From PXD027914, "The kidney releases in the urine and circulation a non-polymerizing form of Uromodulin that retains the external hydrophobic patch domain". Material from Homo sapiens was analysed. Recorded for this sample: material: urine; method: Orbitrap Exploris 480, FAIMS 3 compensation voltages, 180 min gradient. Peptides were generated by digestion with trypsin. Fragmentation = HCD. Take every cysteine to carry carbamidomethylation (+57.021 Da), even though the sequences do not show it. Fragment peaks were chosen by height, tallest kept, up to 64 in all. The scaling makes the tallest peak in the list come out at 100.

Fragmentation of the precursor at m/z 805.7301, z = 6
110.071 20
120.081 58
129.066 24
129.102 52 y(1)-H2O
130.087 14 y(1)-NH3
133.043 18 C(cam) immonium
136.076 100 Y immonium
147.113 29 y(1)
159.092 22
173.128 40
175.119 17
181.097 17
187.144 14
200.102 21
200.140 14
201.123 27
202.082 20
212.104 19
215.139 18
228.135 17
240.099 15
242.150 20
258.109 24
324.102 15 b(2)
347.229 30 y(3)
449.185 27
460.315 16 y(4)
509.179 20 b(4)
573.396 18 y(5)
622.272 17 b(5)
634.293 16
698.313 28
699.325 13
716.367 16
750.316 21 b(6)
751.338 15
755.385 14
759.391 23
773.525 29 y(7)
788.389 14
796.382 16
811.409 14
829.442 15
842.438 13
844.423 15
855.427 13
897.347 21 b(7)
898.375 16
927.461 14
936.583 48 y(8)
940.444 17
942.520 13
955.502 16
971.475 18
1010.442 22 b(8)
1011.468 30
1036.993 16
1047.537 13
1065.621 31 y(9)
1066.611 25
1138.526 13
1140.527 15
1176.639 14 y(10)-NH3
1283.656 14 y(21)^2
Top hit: YCGQLQM[+15.9949]IQEQISNLEAQITDVRQEIECQNQEYSLLLSIK - probable
Molecular formula: C205H334N56O72S3; Theoretical neutral mass: 4828.3358 Da; Share of listed intensity explained: 38%; Protein's organism: Homo sapiens; Neutral mass: 4828.337 Da; Residues whose order the peaks leave open: Y1-C2, G3-Q4, Q9-I19, T20-Q31, S34-L35, S38-I39